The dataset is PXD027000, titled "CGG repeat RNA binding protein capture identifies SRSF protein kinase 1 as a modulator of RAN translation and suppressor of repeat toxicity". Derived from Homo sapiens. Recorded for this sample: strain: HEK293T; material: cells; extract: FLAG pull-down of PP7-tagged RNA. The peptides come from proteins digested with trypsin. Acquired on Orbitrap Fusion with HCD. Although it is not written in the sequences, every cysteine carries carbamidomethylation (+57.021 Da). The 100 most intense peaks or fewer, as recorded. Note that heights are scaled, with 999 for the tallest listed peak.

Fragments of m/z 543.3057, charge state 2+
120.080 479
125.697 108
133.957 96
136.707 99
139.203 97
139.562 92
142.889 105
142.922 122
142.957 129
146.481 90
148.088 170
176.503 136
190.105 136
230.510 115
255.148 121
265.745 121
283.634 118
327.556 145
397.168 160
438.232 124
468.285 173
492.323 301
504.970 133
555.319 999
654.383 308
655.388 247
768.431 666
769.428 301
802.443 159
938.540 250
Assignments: 468.285 (y4); 555.319 (y5 +S); 654.383 (y6 +V); 768.431 (y7 +N); 938.540 (y9 +GL); 120.080 (Imm-F); 655.388 (y6 M+1); 769.428 (y7 M+1)
Top hit: FGLNVSSISR[Label:13C(6)]
Certainty: confident
Other possibilities: none
Mods: a heavy SILAC label on R10
Elemental formula: C41[13C]6H78N14O15
Precursor mass error: -0.4 ppm
Explained intensity: 54%
Backbone bonds with an ion: 5 of 9
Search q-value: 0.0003
Protein match: SAP domain-containing ribonucleoprotein (SARNP, P82979)
Residues: 157-166
Species: Homo sapiens
Measured neutral mass: 1084.597 Da